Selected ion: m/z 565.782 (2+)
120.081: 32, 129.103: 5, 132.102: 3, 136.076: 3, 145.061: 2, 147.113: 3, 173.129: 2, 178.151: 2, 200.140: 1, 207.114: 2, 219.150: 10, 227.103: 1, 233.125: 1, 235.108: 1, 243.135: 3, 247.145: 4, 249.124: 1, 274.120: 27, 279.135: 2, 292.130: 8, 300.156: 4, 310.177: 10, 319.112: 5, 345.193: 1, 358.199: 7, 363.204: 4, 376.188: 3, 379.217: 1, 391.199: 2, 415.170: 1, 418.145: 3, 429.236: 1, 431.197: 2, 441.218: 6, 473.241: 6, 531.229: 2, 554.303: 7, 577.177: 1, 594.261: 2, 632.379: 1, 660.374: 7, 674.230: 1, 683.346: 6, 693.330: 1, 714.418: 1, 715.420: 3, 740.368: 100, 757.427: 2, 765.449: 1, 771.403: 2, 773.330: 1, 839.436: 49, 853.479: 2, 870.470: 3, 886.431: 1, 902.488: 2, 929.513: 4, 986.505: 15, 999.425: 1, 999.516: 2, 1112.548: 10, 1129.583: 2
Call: GSFVGELMYK
Estimated probability: 0.99
Modified residues: none; Elemental formula: C52H79N11O15S; Monoisotopic mass: 1129.5478 Da; Bonds covered: 8 of 9; Observed mass: 1129.549 Da; Stretches of unproven order: G1-S2
Explained peaks: 147.113 y1 +K; 310.177 y2 +Y; 441.218 y3 +M; 554.303 y4 +L; 683.346 y5 +E; 740.368 y6 +G; 839.436 y7 +V; 986.505 y8 +F; 145.061 b2 +GS; 292.130 b3 +F; 391.199 b4 +V; 129.103 y1-H2O; 274.120 b3-H2O; 363.204 a4; 207.114 internal SF-CO; 219.150 internal FV-CO; 235.108 internal SF; 243.135 internal EL; 247.145 internal FV; 300.156 internal GEL; 431.197 internal GELM; 120.081 imm. F; 136.076 imm. Y

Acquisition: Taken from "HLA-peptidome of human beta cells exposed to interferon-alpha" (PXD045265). The biological source of the sample is Homo sapiens. The sample: strain: ECN90 beta-cell line; material: pancreatic beta cells; treatment: interferon-alpha; fraction: odd HPLC fractions pool. Prep note: protease digestion skipped. The data come from Q Exactive HF.